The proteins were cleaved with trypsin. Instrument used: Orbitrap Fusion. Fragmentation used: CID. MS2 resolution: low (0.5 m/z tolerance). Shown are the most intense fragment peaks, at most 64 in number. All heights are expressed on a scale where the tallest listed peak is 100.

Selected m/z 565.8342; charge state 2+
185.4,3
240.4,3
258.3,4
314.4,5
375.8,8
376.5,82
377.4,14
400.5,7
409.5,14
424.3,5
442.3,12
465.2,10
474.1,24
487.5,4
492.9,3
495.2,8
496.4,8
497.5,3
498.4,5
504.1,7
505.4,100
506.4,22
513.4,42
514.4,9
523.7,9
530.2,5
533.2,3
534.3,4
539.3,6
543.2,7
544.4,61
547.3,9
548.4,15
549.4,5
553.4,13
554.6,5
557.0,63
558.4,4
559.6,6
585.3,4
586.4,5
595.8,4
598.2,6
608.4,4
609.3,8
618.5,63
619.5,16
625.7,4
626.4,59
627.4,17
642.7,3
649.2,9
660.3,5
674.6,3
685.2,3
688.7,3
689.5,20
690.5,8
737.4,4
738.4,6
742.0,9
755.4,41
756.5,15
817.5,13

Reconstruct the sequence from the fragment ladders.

The precursor has m/z 565.8342 and charge 2+, which gives a neutral mass of 1129.654 Da.

Reading from the C-terminal end, the y series starts at water plus a proton (19.018):
y1 376.5: +357.5 = K(+229.16)
y2 505.4: +128.9 = E
y3 618.5: +113.1 = L/I
y4 689.5: +71.0 = A
y5 817.5: +128.0 = Q
Final y -> MH+: 313.2 = an open gap

b ions, from the N-terminus, starting at a proton (1.007):
b ion 314.4: +313.4 = an open gap
b ion 442.3: +127.9 = Q
b ion 513.4: +71.1 = A
b ion 626.4: +113.0 = L/I
b ion 755.4: +129.0 = E
MH+ minus water minus the last b ion: 357.3 = K(+229.16)

Together the steps give <gap 313.4>QALEK(tmt), with each open stretch written as its mass. L = Leu or Ile.

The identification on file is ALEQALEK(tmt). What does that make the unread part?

313.4 = ALE (calculated 313.164)
Total: 1129.655 Da calculated, 1129.654 Da from the precursor.

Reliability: 99%
Marked peaks: 505.4 is y2, 376.5 is y1, 618.5 is y3, 557.0 is precursor-H2O++, 626.4 is b6, 513.4 is b5, 755.4 is b7, 474.1 is y6++, 506.4 is y2 isotope, 689.5 is y4, 627.4 is b6 isotope, 619.5 is y3 isotope, 756.5 is b7 isotope, 377.4 is y1 isotope, 409.5 is y5++, 817.5 is y5, 442.3 is b4, 514.4 is b5 isotope, 496.4 is b5-NH3, 609.3 is b6-NH3, 495.2 is b5-H2O, 690.5 is y4 isotope, 738.4 is b7-NH3, 424.3 is b4-H2O, 314.4 is b3, 608.4 is b6-H2O, 737.4 is b7-H2O, 497.5 is b5-NH3 isotope